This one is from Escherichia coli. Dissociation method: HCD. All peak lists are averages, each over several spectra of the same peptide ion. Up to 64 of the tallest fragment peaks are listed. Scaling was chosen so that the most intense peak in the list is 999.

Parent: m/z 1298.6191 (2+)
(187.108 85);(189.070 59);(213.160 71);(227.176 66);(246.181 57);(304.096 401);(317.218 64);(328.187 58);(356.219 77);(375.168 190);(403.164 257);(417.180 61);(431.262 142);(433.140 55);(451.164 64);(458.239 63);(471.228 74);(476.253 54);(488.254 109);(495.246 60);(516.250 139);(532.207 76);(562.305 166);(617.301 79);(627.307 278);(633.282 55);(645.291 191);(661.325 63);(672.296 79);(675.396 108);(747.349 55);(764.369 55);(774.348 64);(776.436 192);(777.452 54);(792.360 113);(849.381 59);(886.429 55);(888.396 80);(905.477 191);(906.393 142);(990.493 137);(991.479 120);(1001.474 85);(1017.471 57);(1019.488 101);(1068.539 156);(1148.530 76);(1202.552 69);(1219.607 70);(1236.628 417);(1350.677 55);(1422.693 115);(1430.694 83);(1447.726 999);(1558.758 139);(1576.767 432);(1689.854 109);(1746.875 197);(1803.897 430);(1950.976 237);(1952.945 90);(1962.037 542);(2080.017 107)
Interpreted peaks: 189.07 b2 | 246.18 y2 | 304.10 b3 | 317.22 y3 | 328.19 int. DVL | 375.17 a4 | 403.16 b4 | 431.26 y4 | 488.25 a5 | 516.25 b5 | 562.31 y5 | 617.30 a6 | 645.29 b6 | 764.37 a7 | 774.35 b7-H2O | 776.44 y7 | 777.45 y7 isotope | 792.36 b7 | 849.38 b8 | 888.40 b9-H2O | 905.48 y8 | 991.48 a10 | 1001.47 b10-H2O | 1019.49 b10 | 1068.54 y9 | 1148.53 b11 | 1219.61 y11-NH3 | 1236.63 y11 | 1430.69 y13-H2O
Best match: GMDVLEFGGIEPN[Deamidated]PAYETLMNAVK (high, 99%)
Modifications: deamidation on N13 | Chemical formula: C115H178N26O38S2 | Calculated monoisotopic mass: 2595.2237 Da | Share of listed intensity explained: 42% | Cleavages seen: 17 of 23 | Protein match: NADPH-dependent aldehyde reductase YqhD (yqhD, Q46856) | Residues: 56-79